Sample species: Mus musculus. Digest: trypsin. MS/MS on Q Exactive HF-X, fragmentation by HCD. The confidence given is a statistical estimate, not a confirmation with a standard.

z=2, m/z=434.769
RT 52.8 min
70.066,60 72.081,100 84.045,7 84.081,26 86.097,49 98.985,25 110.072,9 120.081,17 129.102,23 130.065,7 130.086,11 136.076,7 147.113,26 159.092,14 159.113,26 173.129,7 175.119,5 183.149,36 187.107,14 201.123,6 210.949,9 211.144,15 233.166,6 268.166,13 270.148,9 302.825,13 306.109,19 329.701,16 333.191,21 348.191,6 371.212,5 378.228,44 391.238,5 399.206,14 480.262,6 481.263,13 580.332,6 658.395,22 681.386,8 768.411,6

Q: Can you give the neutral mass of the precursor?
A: Neutral mass: 867.523 Da; formula: (m/z − 1.00728) × 2.

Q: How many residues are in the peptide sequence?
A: Length: 8 residues.

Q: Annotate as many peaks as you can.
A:
70.066	immonium P
86.097	immonium L/I
378.228	y7^2+
183.149	a2
84.081	immonium K-NH3
147.113	y1
129.102	y1-H2O
658.395	y6
329.701	y6^2+
211.144	b2
399.206	int. PGIM
268.166	int. PGI
130.086	y1-NH3
391.238	y3

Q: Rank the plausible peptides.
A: LPPGIMIK
P(correct): 98%
Other contenders: none close

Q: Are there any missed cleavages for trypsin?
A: Zero missed sites.

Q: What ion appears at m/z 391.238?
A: mz=391.238; ion=y3; description=the last 3 residues (MIK), charge 1+

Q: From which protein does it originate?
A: HECT domain E3 ubiquitin protein ligase 4 (Hectd4, E9Q2E4), residues 1294 to 1301.